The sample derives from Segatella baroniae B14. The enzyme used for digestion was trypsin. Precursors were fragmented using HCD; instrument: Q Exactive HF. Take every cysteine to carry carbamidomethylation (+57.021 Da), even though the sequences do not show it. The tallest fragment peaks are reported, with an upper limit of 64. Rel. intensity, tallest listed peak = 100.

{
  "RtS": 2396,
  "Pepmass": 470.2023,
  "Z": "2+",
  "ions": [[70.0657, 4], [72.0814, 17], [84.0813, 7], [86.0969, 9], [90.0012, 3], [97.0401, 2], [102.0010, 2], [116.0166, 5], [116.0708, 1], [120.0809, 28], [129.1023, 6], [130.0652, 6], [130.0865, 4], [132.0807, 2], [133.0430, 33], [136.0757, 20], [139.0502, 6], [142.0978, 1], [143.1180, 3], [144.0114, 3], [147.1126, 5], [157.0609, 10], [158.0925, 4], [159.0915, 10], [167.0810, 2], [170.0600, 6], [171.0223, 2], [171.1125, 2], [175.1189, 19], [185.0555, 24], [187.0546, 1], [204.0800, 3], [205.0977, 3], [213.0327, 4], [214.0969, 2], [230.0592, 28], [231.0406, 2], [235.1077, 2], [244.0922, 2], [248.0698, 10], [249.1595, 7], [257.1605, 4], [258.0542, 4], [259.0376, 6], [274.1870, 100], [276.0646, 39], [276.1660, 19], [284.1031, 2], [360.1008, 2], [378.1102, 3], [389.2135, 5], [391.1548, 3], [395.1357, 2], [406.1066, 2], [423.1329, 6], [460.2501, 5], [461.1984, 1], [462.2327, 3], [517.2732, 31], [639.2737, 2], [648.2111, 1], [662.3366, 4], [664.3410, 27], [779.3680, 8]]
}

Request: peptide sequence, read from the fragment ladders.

Precursor record: m/z 470.2023 | charge 2+ | neutral mass 938.390 Da.

y series read C-terminus first; origin at water plus a proton (19.018):
y1 175.1189: +156.1011 = R
y2 274.1870: +99.0681 = V
y3 389.2135: +115.0265 = D
y4 460.2501: +71.0366 = A
y5 517.2732: +57.0231 = G
y6 664.3410: +147.0678 = F
y7 779.3680: +115.0270 = D
Mass difference, last y ion to MH+: 160.03 = C(+57.02)

The b ions, taken from the N-terminus, build up from a proton (1.007):
b2 276.0646: +275.0573 = tentatively C(+57.02) + D, order unknown
b3 423.1329: +147.0683 = F

Match: CDFGADVR, calculated mass 938.392 Da.

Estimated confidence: very strong
Peak assignments:
mz,ion
175.1189,y1 +R
274.1870,y2 +V
389.2135,y3 +D
460.2501,y4 +A
517.2732,y5 +G
664.3410,y6 +F
779.3680,y7 +D
276.0646,b2 +CD
423.1329,b3 +F
158.0925,y1-17
257.1605,y2-17
258.0542,b2-18
648.2111,b6-18
133.0430,a1
248.0698,a2
395.1357,a3
461.1984,precursor-18(2+)
205.0977,int(FG)
244.0922,int(GAD)
72.0814,V immonium
120.0809,F immonium